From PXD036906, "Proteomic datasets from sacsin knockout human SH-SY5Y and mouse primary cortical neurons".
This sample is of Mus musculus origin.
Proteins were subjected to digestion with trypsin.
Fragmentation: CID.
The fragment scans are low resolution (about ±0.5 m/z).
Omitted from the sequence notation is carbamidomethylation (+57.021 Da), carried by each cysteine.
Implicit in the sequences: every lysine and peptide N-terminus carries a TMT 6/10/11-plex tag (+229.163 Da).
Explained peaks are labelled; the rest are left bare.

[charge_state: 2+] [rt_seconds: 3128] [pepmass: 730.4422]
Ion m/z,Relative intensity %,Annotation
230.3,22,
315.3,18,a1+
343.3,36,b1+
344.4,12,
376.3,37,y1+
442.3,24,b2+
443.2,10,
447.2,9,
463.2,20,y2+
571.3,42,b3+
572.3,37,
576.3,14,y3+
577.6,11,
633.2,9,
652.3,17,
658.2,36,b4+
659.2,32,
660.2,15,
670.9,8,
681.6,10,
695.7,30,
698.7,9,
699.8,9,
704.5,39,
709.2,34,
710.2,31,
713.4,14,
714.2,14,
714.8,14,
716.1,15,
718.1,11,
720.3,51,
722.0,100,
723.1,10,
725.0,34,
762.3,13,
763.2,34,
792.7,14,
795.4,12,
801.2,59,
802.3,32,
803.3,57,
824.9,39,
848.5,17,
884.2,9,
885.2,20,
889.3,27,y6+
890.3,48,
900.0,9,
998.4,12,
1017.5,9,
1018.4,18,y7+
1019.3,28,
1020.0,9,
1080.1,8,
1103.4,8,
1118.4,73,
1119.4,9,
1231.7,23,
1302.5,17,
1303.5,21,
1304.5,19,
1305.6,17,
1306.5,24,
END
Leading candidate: IVESPELSK (99%)
Mods: only the fixed ones
Monoisotopic mass: 1458.8699 Da
Intensity explained: 18%
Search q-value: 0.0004
Protein's organism: Mus musculus
Neutral mass: 1458.870 Da
Order not shown by the fragments: P5-E6